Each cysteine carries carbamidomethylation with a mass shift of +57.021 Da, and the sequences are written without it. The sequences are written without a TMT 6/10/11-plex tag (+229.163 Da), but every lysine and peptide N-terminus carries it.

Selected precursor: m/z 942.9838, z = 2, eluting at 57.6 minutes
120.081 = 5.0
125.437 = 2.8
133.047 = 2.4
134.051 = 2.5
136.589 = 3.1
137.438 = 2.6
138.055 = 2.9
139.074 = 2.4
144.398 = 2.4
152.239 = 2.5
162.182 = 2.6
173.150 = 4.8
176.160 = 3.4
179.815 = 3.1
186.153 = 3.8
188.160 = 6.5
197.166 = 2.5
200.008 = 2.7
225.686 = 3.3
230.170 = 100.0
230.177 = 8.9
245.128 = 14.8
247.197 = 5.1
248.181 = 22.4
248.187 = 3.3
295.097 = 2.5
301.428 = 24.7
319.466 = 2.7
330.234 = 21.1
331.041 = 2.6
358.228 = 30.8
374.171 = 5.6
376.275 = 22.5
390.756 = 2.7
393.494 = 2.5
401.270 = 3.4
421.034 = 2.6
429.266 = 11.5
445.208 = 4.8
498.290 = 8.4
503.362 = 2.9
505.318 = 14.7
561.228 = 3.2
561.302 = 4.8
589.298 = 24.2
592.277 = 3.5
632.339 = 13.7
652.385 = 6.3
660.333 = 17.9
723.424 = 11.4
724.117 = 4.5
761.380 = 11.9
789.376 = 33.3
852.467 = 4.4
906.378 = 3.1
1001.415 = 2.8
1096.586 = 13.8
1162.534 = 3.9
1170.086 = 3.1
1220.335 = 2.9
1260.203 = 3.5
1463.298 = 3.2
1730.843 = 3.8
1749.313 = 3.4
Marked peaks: 376.28: y1; 505.32: y2; 652.39: y3; 723.42: y4; 852.47: y5; 1096.59: y7; 358.23: b1; 429.27: b2; 589.30: b3; 660.33: b4; 789.38: b5; 1162.53: b8; 330.23: a1; 401.27: a2; 561.30: a3; 632.34: a4; 761.38: a5; 245.13: internal-PF; 374.17: internal-EPF; 445.21: internal-AEPF; 592.28: internal-PFEAF; 120.08: immonium F; 230.17: intact tag
Proposed peptide: QACAEPFEAFEK (very high, 99%)
Modified residues: only the fixed ones
Molecular formula: C79[13C]8H131N17[15N]2O25S
Theoretical neutral mass: 1883.9493 Da
Error: +2.0 ppm
Share of listed intensity explained: 68%
Backbone bonds with an ion: 10 of 11
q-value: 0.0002
Protein: Coiled-coil-helix-coiled-coil-helix domain-containing protein 5 (Chchd5, Q9CQP3)
Protein positions: 56-67
Order not fixed by the main ion series: P6-F7

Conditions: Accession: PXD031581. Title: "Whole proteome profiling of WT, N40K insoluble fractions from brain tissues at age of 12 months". Sample origin: Mus musculus. The digest was prepared with trypsin. Instrument and fragmentation method: Q Exactive HF, HCD.